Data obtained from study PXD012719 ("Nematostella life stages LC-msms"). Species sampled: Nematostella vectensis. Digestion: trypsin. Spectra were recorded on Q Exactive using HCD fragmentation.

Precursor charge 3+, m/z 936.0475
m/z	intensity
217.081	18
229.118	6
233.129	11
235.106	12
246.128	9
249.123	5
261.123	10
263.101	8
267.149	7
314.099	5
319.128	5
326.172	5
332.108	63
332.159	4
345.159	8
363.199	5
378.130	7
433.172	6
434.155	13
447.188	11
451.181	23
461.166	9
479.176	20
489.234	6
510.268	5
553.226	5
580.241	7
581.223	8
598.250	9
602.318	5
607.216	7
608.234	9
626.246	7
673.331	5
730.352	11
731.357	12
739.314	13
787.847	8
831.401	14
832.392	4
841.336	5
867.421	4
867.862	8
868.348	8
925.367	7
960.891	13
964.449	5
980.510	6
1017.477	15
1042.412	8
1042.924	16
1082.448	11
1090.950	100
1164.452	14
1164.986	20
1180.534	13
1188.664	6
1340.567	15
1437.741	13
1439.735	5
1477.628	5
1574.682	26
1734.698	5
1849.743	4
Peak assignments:
217.081,b2
233.129,PY-CO internal
235.106,YA internal
249.123,FT internal
261.123,PY internal
263.101,DF internal
314.099,b3-H2O
332.108,b3
332.159,PYA internal
363.199,y3
378.130,DDF internal
447.188,PYAD internal
451.181,a4
461.166,b4-H2O
479.176,b4
510.268,y4
598.250,a5
607.216,PYADC(cam) internal
608.234,b5-H2O
626.246,b5
673.331,y5
730.352,y6
739.314,y11++
787.847,y12++
831.401,y7
867.862,y13++
868.348,b7-H2O
925.367,y14++
960.891,y15++
1017.477,y8
1042.412,y16++
1082.448,y17-NH3++
1090.950,y17++
1180.534,y9
1340.567,y10
1477.628,y11
1574.682,y12
1734.698,y13
1849.743,y14
Rank 1: TDDFFPYADC(cam)PHC(cam)YWTGYFTSR
Reliability: 99%
Modifications: carbamidomethylation on C10 and carbamidomethylation on C13
Chemical formula: C129H164N30O38S2
Monoisotopic mass: 2805.1264 Da
Matched intensity: 73%
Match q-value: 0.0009
Protein's organism: Nematostella vectensis